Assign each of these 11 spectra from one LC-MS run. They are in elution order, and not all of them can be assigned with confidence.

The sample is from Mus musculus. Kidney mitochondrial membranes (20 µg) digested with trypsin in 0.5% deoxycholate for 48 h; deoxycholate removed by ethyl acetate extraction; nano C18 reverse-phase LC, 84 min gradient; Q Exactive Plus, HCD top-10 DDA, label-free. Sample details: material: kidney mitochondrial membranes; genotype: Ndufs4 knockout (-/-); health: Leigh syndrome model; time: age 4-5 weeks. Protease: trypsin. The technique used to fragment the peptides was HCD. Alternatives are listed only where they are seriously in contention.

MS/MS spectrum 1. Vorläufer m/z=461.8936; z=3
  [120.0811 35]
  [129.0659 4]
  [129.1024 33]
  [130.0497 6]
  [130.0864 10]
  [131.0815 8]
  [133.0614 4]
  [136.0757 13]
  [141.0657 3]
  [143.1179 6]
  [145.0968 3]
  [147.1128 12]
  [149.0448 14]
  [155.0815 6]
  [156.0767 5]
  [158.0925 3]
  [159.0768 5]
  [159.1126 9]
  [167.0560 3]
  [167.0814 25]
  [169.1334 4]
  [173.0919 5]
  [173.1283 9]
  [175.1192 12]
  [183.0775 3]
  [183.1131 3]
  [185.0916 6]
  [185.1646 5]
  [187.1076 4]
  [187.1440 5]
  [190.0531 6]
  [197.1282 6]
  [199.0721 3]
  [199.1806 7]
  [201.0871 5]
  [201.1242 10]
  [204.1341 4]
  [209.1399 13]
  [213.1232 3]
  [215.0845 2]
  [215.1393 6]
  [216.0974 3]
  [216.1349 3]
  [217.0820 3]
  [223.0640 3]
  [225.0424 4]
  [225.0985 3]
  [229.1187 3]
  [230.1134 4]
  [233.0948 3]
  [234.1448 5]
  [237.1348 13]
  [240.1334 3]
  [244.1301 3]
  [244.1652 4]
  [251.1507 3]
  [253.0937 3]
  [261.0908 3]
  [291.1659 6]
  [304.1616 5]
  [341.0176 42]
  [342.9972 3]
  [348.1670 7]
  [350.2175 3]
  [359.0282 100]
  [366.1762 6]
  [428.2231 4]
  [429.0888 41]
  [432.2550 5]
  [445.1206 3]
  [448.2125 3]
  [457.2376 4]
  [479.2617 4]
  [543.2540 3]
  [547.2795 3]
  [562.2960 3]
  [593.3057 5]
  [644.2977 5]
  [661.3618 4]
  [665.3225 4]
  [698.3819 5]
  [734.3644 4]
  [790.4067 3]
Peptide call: HVELNFTDHSGK (99%)
Matched intensity: 25%
Bond coverage: 10 of 11
Annotation: immonium F 120.0811, y1-18 129.1024, a2 209.1399, b2 237.1348, y1 147.1128, y1-17 130.0864, b3-18 348.1670, b3 366.1762, y3 291.1659, y6 644.2977, b5 593.3057, b4 479.2617, y2-17 187.1076, y4 428.2231, y2 204.1341, y5 543.2540, b4(2+) 240.1334

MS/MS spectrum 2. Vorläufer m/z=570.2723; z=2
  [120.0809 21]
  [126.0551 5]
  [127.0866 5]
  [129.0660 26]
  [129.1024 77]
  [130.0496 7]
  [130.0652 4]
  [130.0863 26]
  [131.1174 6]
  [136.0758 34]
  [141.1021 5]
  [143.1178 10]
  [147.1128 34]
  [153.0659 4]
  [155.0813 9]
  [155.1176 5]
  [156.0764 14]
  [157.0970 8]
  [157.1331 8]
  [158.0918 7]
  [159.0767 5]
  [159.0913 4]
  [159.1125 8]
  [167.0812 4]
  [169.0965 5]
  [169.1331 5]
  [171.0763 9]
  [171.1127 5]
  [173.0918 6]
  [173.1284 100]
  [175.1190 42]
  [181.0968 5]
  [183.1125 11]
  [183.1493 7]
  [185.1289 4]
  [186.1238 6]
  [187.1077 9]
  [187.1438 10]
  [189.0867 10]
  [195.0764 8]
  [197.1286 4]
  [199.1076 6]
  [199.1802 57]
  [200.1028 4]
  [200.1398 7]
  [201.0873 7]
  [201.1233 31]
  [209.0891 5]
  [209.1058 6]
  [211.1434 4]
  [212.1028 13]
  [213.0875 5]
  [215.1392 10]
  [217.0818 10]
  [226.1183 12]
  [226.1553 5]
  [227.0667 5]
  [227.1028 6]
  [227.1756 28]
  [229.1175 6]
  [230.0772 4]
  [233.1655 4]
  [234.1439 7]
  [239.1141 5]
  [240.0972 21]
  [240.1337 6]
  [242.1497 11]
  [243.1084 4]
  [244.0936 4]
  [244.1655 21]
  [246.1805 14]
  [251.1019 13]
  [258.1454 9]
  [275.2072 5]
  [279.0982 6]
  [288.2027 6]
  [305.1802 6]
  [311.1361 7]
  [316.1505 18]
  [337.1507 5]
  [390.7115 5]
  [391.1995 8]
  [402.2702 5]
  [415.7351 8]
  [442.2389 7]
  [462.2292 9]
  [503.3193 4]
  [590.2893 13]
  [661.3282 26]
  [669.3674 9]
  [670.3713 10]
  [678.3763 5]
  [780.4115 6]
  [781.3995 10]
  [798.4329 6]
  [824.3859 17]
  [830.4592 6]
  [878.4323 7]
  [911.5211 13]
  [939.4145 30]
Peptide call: SLDYAQASER (99%)
Matched intensity: 29%
Bond coverage: 7 of 9
Annotation: a2 173.1284, y1 175.1190, immonium Y 136.0758, b2 201.1233, y8 939.4145, y6 661.3282, b3 316.1505, y7 824.3859, y5 590.2893, b2-18 183.1125, y4 462.2292, y3 391.1995, y1-17 158.0918

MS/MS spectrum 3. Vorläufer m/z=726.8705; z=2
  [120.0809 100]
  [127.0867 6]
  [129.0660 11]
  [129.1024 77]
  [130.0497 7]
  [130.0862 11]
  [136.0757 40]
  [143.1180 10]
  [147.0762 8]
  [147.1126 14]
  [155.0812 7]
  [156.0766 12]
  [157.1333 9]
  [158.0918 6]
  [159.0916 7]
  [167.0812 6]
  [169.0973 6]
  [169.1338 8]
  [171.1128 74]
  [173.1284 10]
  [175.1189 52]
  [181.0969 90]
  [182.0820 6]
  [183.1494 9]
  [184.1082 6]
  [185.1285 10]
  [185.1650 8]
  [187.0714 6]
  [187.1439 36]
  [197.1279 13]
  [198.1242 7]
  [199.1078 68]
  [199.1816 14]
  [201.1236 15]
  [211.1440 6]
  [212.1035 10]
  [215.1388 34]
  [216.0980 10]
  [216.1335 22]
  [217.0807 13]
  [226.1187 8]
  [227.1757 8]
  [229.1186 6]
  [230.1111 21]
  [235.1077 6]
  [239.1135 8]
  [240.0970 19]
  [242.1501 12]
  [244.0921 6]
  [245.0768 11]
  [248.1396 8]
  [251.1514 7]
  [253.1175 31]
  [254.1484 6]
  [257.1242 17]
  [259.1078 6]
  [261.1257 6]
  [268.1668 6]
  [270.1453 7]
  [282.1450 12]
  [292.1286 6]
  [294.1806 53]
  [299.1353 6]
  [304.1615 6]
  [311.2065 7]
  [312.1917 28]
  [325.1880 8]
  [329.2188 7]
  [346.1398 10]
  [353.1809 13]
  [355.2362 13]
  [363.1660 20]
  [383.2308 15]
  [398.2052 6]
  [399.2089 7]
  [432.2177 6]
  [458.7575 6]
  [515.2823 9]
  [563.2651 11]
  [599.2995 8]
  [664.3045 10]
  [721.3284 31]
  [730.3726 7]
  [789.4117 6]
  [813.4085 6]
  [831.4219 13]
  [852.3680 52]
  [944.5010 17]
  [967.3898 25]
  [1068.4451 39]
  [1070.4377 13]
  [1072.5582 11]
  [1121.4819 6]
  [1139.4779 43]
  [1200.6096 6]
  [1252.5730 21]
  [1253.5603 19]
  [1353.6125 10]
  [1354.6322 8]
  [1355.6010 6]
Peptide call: SKLGESQTLQQFS (99%)
Matched intensity: 22%
Bond coverage: 8 of 12
Annotation: immonium F 120.0809, b2-17 199.1078, y2 253.1175, b3-17 312.1917, b2 216.1335, y3-18 363.1660, b9 944.5010, b8 831.4219, b10 1072.5582, b5 515.2823, b3 329.2188, b7 730.3726, b2-18 198.1242, b3-18 311.2065, b11 1200.6096, b8-18 813.4085, y2-18 235.1077

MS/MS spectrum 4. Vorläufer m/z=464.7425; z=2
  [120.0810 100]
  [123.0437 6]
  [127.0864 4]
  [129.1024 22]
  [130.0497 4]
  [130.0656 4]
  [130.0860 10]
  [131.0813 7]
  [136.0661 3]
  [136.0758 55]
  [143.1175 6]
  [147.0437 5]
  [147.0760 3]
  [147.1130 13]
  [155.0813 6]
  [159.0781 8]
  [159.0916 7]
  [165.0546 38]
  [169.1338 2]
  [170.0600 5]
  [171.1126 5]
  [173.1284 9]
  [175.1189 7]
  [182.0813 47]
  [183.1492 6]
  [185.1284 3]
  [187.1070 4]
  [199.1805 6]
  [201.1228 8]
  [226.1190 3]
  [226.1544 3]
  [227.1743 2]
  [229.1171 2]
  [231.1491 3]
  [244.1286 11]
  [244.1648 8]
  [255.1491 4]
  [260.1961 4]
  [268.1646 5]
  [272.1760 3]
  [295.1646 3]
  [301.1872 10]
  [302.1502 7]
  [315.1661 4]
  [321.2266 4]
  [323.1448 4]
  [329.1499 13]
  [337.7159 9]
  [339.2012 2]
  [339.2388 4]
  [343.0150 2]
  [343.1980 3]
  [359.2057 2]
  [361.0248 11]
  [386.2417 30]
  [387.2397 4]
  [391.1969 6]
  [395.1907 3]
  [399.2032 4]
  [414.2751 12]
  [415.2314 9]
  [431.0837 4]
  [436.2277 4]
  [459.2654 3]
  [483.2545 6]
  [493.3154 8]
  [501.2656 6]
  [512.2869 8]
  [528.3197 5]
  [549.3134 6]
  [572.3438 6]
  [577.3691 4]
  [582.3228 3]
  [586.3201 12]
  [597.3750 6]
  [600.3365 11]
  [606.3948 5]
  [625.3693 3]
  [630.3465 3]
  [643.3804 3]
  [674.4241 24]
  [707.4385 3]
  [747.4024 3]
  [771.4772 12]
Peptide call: KDAVSVFY (95%)
Matched intensity: 36%
Bond coverage: 5 of 7
Annotation: immonium F 120.0810, immonium Y 136.0758, y1 182.0813, y2 329.1499, b2 244.1286, b6 600.3365, b5 501.2656, a6 572.3438, b5-18 483.2545, b3 315.1661, b2-18 226.1190, b6-18 582.3228, b7 747.4024

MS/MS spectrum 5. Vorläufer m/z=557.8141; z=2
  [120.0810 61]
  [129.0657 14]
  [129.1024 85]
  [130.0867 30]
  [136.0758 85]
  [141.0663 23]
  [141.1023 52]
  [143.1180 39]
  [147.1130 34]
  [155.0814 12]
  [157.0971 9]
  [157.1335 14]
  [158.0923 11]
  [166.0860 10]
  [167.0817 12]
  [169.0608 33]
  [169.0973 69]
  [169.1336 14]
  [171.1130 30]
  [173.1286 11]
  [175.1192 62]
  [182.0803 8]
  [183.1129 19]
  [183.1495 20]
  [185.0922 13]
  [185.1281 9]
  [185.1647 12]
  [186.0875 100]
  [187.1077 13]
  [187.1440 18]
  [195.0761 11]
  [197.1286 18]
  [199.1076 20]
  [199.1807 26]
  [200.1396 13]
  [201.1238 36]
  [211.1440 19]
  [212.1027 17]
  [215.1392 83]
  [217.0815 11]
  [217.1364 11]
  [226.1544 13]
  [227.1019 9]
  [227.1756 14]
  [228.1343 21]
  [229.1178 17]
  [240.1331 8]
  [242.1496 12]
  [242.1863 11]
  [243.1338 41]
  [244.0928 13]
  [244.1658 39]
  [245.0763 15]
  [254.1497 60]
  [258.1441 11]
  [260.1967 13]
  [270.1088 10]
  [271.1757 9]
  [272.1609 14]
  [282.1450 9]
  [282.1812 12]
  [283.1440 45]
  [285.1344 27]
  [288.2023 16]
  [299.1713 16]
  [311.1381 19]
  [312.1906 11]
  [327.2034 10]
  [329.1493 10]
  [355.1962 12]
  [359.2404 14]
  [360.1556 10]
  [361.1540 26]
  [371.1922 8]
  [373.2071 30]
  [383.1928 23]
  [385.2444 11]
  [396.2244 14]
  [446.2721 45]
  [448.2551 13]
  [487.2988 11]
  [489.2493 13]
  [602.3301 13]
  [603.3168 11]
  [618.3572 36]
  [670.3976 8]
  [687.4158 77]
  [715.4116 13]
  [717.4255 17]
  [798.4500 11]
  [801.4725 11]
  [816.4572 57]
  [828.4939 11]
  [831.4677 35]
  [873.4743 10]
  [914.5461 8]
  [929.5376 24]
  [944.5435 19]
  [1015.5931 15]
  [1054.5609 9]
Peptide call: ANLEQLSAIR (99%)
Matched intensity: 25%
Bond coverage: 7 of 9
Annotation: b2 186.0875, y6 687.4158, y1 175.1192, int. LSA-18 254.1497, y7 816.4572, y4 446.2721, b2-17 169.0608, y8 929.5376, b3 299.1713, y2 288.2023, y3 359.2404, int. LSA 272.1609, a2 158.0923, int. LSAI 385.2444, y7-18 798.4500, b3-17 282.1450, a3 271.1757, int. LEQ 371.1922

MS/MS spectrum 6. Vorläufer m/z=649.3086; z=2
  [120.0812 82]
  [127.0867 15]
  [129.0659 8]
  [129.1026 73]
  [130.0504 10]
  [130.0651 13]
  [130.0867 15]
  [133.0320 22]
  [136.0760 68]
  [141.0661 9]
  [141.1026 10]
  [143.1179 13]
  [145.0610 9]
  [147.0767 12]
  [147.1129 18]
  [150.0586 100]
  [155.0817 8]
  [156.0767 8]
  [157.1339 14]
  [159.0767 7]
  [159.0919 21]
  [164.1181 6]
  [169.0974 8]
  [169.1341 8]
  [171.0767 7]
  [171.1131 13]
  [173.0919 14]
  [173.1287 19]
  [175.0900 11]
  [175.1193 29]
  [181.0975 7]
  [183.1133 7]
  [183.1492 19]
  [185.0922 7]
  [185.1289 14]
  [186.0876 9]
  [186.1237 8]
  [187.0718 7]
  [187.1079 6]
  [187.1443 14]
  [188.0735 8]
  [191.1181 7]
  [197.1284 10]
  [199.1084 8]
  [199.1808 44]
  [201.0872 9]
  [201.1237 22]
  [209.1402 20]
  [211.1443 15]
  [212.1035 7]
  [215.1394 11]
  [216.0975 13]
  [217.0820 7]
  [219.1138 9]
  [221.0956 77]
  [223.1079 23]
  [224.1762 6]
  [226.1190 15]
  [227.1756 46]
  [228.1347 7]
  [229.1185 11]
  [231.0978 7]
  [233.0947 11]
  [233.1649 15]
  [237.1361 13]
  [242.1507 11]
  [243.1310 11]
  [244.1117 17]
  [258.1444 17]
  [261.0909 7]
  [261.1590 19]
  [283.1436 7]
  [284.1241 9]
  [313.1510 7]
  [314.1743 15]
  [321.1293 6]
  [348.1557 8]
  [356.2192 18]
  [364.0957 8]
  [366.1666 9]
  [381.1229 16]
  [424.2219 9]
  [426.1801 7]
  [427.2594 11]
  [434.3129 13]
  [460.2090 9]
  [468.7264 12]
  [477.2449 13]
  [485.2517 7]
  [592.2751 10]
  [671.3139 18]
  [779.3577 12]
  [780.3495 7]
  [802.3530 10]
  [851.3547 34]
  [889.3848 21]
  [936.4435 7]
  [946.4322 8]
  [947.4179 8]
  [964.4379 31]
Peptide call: ANKYDGSDLIAM (99%)
Matched intensity: 23%
Bond coverage: 7 of 11
Annotation: y1 150.0586, y2 221.0956, immonium Y 136.0760, b8 851.3547, b9 964.4379, b4 477.2449, b5 592.2751, b2 186.0876, b9-18 946.4322, b9-17 947.4179, a9 936.4435, b8(2+) 426.1801

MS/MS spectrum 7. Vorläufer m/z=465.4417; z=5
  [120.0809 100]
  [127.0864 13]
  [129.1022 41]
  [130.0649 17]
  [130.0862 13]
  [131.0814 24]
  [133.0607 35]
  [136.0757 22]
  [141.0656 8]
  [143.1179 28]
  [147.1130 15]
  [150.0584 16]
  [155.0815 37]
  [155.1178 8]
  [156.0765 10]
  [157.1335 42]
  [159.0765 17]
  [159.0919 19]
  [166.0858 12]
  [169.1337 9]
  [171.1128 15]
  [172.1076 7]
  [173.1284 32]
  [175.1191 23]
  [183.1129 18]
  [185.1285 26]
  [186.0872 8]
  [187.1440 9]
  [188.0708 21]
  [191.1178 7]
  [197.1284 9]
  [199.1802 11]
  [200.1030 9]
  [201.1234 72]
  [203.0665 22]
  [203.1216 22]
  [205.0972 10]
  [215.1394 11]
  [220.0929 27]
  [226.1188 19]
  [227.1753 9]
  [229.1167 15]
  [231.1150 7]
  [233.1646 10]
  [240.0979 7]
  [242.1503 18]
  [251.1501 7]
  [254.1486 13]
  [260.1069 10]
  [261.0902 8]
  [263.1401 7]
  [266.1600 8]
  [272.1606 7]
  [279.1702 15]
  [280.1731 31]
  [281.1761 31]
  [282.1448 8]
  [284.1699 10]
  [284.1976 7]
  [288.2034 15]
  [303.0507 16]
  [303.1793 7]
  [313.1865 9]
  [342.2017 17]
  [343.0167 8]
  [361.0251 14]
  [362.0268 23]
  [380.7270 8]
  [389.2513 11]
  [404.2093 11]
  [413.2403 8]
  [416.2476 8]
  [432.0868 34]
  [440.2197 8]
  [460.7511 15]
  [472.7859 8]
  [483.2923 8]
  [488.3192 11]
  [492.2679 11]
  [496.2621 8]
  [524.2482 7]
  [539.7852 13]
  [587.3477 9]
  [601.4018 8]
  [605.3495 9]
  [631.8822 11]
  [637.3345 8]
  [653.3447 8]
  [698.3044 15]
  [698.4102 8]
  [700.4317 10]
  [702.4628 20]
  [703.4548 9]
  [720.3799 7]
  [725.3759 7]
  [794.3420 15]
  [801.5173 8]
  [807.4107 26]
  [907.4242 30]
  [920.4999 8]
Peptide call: NAAGHLDDLPGALSALSDLHAHK (90%)
Matched intensity: 16%
Bond coverage: 11 of 22
Annotation: y1-18 129.1022, b9 907.4242, y7 807.4107, y8(2+) 460.7511, b8 794.3420, y1 147.1130, y10(2+) 539.7852, y1-17 130.0862, y4 492.2679, y7(2+) 404.2093, y2 284.1699, y5 605.3495, b2 186.0872, y2-18 266.1600, y8 920.4999, y6 720.3799, b3-17 240.0979, y5(2+) 303.1793

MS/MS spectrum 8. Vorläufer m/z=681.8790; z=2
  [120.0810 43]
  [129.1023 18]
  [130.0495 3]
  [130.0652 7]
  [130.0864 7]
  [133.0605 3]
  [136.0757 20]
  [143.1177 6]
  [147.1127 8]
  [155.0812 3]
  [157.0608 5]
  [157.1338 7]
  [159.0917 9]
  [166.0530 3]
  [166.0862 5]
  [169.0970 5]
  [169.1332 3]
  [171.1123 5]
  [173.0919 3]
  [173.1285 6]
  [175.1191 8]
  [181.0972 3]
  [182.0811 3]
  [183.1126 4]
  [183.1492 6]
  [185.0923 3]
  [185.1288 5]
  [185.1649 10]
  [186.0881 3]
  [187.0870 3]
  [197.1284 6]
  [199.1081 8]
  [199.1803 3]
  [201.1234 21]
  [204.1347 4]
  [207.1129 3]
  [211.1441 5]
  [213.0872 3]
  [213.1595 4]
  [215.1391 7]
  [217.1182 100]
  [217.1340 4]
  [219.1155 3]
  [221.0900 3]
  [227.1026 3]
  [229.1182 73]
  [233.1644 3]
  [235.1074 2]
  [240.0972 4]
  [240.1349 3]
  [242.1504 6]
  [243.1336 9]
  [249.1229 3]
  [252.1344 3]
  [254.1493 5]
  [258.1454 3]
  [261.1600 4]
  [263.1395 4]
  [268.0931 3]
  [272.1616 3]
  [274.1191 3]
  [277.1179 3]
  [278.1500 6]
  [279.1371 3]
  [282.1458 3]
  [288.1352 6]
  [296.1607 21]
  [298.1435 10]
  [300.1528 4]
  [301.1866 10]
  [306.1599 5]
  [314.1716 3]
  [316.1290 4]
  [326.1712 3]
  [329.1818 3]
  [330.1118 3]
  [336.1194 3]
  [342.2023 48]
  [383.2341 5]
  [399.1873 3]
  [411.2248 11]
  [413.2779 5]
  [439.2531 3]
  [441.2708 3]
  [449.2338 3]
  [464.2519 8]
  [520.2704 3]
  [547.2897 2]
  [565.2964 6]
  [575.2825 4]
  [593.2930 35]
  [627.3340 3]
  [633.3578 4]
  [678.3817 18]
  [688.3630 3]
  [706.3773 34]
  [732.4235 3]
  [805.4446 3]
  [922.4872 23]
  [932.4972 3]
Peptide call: VELVPPTPAEIPT (35%); alternatively anything else (65%)
Annotation: y2 217.1182, b2 229.1182, b3 342.2023, int. PPTPAE 593.2930, y9 922.4872, a2 201.1234, int. PPT 296.1607, int. PAEI 411.2248, y2-18 199.1081, int. PPTPA 464.2519, int. PPT-18 278.1500, a4 413.2779, b4 441.2708, y6 627.3340, int. ELVP 439.2531, int. TPAE 399.1873, int. AEI 314.1716

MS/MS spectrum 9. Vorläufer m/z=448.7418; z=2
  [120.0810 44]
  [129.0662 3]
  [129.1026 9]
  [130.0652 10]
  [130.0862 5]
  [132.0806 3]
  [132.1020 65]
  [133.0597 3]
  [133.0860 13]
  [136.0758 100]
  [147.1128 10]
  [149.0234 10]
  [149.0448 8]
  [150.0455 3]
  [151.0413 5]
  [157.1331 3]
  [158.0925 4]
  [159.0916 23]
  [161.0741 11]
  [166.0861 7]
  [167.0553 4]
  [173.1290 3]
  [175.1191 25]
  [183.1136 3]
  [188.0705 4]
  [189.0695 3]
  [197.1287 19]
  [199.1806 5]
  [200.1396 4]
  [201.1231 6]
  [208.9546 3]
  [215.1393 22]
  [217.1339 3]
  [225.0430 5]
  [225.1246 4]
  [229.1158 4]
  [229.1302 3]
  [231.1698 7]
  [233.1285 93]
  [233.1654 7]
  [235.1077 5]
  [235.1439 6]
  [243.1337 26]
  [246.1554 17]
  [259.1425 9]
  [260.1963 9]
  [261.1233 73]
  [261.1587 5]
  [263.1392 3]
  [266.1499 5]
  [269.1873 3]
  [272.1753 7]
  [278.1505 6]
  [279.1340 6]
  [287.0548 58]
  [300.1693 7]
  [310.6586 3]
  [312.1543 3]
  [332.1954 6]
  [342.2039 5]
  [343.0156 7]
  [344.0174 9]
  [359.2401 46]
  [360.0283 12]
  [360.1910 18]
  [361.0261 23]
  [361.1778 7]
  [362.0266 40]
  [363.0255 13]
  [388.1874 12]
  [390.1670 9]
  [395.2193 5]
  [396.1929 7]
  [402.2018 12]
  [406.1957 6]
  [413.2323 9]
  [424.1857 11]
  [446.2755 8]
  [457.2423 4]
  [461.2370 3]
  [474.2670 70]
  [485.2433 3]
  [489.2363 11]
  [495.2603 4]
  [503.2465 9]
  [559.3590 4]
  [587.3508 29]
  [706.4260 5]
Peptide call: EIYPYVI (35%); alternatively anything else (65%)
Annotation: immonium Y 136.0758, y1 132.1020, b2 243.1337, a2 215.1393, int. PYV 360.1910, b3-18 388.1874, int. YPY 424.1857, b4 503.2465, y2 231.1698, b3 406.1957, b2-18 225.1246, b4-18 485.2433

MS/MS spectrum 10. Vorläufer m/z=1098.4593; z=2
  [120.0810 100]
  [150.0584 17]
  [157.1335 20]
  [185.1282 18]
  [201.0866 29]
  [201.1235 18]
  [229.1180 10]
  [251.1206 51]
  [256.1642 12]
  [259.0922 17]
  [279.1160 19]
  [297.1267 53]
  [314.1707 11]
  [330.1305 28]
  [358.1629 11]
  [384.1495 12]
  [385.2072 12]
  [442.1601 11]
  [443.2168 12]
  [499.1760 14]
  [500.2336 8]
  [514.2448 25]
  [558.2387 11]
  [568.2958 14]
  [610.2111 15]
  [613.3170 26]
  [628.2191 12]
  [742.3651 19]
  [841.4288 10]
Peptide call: ALAEEVEVQDGPNDDGEMFM (90%)
Matched intensity: 80%
Bond coverage: 9 of 19
Annotation: immonium F 120.0810, y2 297.1267, int. AE 201.0866, int. AEE 330.1305, b6 613.3170, b5 514.2448, a2 157.1335, b7 742.3651, y2-18 279.1160, int. EV-28 201.1235, b2 185.1282, int. EE 259.0922, y1 150.0584, int. PNDDG 499.1760, b3 256.1642, int. DGPN 384.1495, b4 385.2072, int. PNDDGE 628.2191, int. EEV 358.1629, int. LAE 314.1707, int. EV 229.1180, b8 841.4288

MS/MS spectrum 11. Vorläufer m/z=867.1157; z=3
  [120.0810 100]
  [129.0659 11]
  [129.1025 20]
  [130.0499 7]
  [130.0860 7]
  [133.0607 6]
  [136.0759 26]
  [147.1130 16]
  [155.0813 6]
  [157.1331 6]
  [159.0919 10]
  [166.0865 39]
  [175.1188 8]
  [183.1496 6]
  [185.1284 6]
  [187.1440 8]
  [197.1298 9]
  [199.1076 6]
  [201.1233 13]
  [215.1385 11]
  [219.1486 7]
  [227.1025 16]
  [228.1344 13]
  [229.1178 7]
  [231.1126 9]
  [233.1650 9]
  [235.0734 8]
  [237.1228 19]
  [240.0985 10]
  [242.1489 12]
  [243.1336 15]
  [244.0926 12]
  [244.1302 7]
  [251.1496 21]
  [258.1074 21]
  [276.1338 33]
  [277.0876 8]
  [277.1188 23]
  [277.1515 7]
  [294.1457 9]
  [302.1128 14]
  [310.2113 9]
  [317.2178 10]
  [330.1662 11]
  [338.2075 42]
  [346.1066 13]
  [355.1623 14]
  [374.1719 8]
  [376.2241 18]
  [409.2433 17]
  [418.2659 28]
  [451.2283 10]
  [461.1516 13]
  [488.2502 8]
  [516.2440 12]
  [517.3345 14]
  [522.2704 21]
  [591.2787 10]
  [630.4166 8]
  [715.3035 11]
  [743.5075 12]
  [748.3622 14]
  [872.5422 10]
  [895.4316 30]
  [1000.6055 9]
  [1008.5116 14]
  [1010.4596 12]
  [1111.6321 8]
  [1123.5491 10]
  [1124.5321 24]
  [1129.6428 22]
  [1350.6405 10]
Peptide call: IHAEAPEFIEM(ox)SVEQEILVTGIK (99%)
Matched intensity: 37%
Bond coverage: 15 of 22
Annotation: immonium F 120.0810, b8 895.4316, y4 418.2659, y10 1129.6428, b5 522.2704, b2 251.1496, y1-18 129.1025, y1 147.1130, b7 748.3622, b9 1008.5116, y5 517.3345, y4-17(2+) 201.1233, y7 743.5075, y3 317.2178, y8 872.5422, b4 451.2283, y9 1000.6055, int. PEF 374.1719, y6 630.4166, y10-18 1111.6321, y1-17 130.0860